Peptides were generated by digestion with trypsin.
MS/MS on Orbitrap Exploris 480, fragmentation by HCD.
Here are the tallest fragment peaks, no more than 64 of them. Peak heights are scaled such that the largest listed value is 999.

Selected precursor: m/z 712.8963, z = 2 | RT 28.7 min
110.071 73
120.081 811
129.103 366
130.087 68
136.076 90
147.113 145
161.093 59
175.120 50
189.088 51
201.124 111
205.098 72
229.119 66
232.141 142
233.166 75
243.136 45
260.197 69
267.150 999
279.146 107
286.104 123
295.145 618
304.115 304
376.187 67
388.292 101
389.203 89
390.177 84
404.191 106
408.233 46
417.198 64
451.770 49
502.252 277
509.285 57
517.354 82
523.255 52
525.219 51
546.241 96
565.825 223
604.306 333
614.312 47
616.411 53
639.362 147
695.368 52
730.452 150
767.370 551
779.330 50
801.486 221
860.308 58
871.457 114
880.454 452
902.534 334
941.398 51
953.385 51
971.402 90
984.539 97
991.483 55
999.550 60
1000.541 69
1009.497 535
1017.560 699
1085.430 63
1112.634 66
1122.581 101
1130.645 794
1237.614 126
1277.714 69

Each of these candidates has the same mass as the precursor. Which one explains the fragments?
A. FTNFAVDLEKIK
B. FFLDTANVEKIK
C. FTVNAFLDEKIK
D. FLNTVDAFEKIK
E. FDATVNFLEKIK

B (FFLDTANVEKIK). A count of matched b and y ions gives 5 for A, 17 for B, 5 for C, 5 for D and 5 for E.

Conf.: very strong, 99%
Peak identities: immonium F 120.081 | y_1-H2O 129.103 | y_1-NH3 130.087 | y_1 147.113 | internal LD-CO 201.124 | internal LD 229.119 | y_2 260.197 | a_2 267.150 | b_2 295.145 | internal FLD 376.187 | y_3 388.292 | b_3 408.233 | y_8 2+ 451.770 | y_9 2+ 509.285 | b_4 523.255 | y_10 2+ 565.825 | y_5 616.411 | y_11 2+ 639.362 | y_6 730.452 | y_7 801.486 | y_8 902.534 | y_9-H2O 999.550 | y_9-NH3 1000.541 | y_9 1017.560 | y_10-H2O 1112.634 | y_10 1130.645 | y_11 1277.714
Likely also present: TSDIELYSLGDGR, charge 2, m/z 713.35; its peaks: y_1 175.120 | b_2 189.088 | y_2 232.141 | b_3 304.115 | y_4 404.191 | b_4 417.198 | b_5 546.241 | y_6 604.306 | y_7 767.370 | y_8 880.454 | y_9 1009.497 | y_10 1122.581 | y_11 1237.614